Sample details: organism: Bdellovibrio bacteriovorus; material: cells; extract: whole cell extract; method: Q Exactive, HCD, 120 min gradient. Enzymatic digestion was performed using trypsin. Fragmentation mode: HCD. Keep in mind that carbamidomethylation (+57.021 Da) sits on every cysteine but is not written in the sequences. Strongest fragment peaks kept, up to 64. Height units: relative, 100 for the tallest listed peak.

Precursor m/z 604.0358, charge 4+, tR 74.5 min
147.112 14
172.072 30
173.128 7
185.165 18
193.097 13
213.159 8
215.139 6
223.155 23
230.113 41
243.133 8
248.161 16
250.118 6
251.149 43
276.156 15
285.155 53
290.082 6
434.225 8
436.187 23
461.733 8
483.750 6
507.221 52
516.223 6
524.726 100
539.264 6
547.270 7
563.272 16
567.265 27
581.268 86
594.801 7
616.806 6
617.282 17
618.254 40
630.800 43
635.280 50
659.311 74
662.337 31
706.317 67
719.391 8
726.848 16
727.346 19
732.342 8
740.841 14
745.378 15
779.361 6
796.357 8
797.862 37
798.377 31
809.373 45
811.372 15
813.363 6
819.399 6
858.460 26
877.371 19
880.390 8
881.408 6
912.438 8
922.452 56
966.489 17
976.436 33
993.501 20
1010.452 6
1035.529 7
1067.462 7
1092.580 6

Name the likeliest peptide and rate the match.
HLSDNTQHDLVGYNLAQACEK
Conf.: 0.99
Alternatives: none

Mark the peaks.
[(147.112, "y1"), (185.165, "int. LV-CO"), (213.159, "int. LV"), (223.155, "a2"), (230.113, "int. TQ"), (251.149, "b2"), (276.156, "y2"), (290.082, "int. CE"), (436.187, "y3"), (507.221, "y4"), (524.726, "b9 2+"), (581.268, "b10 2+"), (618.254, "y5-NH3"), (630.800, "b11 2+"), (635.280, "y5"), (659.311, "b12 2+"), (706.317, "y6"), (740.841, "b13 2+"), (796.357, "b7"), (797.862, "b14 2+"), (819.399, "y7"), (881.408, "b16-NH3 2+")]